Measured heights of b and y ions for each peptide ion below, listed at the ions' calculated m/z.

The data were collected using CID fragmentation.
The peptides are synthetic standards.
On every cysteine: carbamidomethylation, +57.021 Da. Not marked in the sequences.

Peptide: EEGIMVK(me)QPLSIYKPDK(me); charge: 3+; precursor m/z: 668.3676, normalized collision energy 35
mz=251.155 int=1 "y4²⁺",
mz=259.092 int=3 "b2",
mz=276.155 int=2 "y2",
mz=316.114 int=1 "b3",
mz=332.687 int=4 "y5²⁺",
mz=373.208 int=23 "y3",
mz=389.229 int=8 "y6²⁺",
mz=401.212 int=4 "b7²⁺",
mz=429.198 int=3 "b4",
mz=432.745 int=9 "y7²⁺",
mz=465.242 int=2 "b8²⁺",
mz=489.287 int=3 "y8²⁺",
mz=501.303 int=13 "y4",
mz=513.768 int=5 "b9²⁺",
mz=537.813 int=20 "y9²⁺",
mz=560.238 int=1 "b5",
mz=570.310 int=6 "b10²⁺",
mz=601.843 int=8 "y10²⁺",
mz=613.826 int=4 "b11²⁺",
mz=659.307 int=67 "b6",
mz=664.366 int=5 "y5",
mz=672.898 int=6 "y11²⁺",
mz=722.432 int=24 "y12²⁺",
mz=751.900 int=1 "b13²⁺",
mz=777.451 int=17 "y6",
mz=787.952 int=100 "y13²⁺",
mz=801.417 int=3 "b7",
mz=815.947 int=7 "b14²⁺",
mz=844.494 int=11 "y14²⁺",
mz=864.483 int=65 "y7",
mz=873.005 int=67 "y15²⁺",
mz=921.987 int=30 "b16²⁺",
mz=929.476 int=17 "b8",
mz=937.526 int=6 "y16²⁺",
mz=977.567 int=3 "y8",
mz=1026.529 int=1 "b9",
mz=1074.619 int=14 "y9",
mz=1139.613 int=3 "b10",
mz=1202.678 int=1 "y10",
mz=1226.645 int=2 "b11",
mz=1339.729 int=2 "b12"

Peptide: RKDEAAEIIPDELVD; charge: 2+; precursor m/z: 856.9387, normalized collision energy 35
mz=400.230 int=1 "b3",
mz=475.240 int=1 "y4",
mz=529.273 int=1 "b4",
mz=600.310 int=2 "b5",
mz=619.822 int=2 "b11²⁺",
mz=671.347 int=4 "b6",
mz=684.344 int=27 "b12²⁺",
mz=687.320 int=48 "y6",
mz=740.886 int=15 "b13²⁺",
mz=790.420 int=46 "b14²⁺",
mz=800.404 int=32 "y7",
mz=913.488 int=26 "y8",
mz=1026.558 int=100 "b9",
mz=1042.530 int=1 "y9",
mz=1123.611 int=1 "b10",
mz=1238.638 int=7 "b11",
mz=1367.680 int=3 "b12",
mz=1480.764 int=1 "b13"

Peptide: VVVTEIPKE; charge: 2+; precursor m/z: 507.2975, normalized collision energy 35
mz=199.144 int=27 "b2",
mz=243.650 int=2 "y4²⁺",
mz=276.155 int=2 "y2",
mz=298.213 int=10 "b3",
mz=373.208 int=33 "y3",
mz=399.260 int=8 "b4",
mz=408.229 int=16 "y7²⁺",
mz=433.771 int=2 "b8²⁺",
mz=457.763 int=3 "y8²⁺",
mz=486.292 int=17 "y4",
mz=528.303 int=8 "b5",
mz=615.335 int=12 "y5",
mz=641.387 int=28 "b6",
mz=716.383 int=36 "y6",
mz=738.440 int=3 "b7",
mz=815.451 int=100 "y7",
mz=866.535 int=3 "b8",
mz=914.519 int=2 "y8"

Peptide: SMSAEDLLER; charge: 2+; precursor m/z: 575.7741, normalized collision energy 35
mz=175.119 int=3 "y1",
mz=219.080 int=16 "b2",
mz=304.162 int=16 "y2",
mz=306.112 int=6 "b3",
mz=377.149 int=3 "b4",
mz=387.703 int=1 "y6²⁺",
mz=417.246 int=14 "y3",
mz=466.738 int=14 "y8²⁺",
mz=506.192 int=10 "b5",
mz=530.330 int=9 "y4",
mz=532.258 int=6 "y9²⁺",
mz=621.218 int=4 "b6",
mz=645.357 int=24 "y5",
mz=734.303 int=5 "b7",
mz=774.399 int=26 "y6",
mz=845.436 int=19 "y7",
mz=847.387 int=9 "b8",
mz=932.468 int=100 "y8",
mz=976.429 int=5 "b9"